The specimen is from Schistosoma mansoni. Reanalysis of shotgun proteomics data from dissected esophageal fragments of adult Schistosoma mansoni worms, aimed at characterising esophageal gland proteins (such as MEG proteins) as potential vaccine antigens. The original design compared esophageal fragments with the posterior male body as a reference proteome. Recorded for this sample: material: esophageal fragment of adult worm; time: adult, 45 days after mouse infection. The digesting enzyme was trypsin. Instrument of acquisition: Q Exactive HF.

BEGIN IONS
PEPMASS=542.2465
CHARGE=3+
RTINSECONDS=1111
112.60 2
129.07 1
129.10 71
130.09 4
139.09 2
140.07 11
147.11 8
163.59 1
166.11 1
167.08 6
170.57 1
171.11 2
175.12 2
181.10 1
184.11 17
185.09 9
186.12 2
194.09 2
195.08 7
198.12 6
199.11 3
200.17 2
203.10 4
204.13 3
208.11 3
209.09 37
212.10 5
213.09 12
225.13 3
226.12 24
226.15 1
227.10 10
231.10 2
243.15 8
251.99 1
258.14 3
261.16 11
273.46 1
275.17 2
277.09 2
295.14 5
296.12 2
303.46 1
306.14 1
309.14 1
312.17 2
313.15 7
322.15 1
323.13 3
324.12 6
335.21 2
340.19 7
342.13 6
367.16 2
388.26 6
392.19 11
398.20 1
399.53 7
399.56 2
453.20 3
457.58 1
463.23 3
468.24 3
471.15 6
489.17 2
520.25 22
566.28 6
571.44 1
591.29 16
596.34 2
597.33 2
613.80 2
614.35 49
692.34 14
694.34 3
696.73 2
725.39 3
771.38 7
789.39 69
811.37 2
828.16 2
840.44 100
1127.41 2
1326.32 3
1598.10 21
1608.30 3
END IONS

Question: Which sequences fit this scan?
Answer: ETEM(ox)SNKPTAGAMGGK
Estimated probability: 99%

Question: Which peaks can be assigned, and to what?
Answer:
- 129.10: y1-18
- 130.09: y1-17
- 147.11: y1
- 186.12: y2-18
- 203.10: a2
- 204.13: y2
- 213.09: b2-18
- 231.10: b2
- 243.15: y3-18
- 261.16: y3
- 342.13: b3-18
- 392.19: y4
- 398.20: int. PTAGA
- 463.23: y5
- 489.17: b4-18
- 520.25: y6
- 591.29: y7
- 692.34: y8
- 771.38: y9-18
- 789.39: y9

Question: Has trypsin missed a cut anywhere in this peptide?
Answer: No missed cleavages.

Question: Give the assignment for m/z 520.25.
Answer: The identity of the m/z 520.25 peak is y6: the last 6 residues (GAMGGK), charge 1+.

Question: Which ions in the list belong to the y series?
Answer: y1, y2, y3, y4, y5, y6, y7, y8 and y9.

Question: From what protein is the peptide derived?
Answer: Putative crp1/csrp1/crip1 (G4VJG3), residues 88 to 103.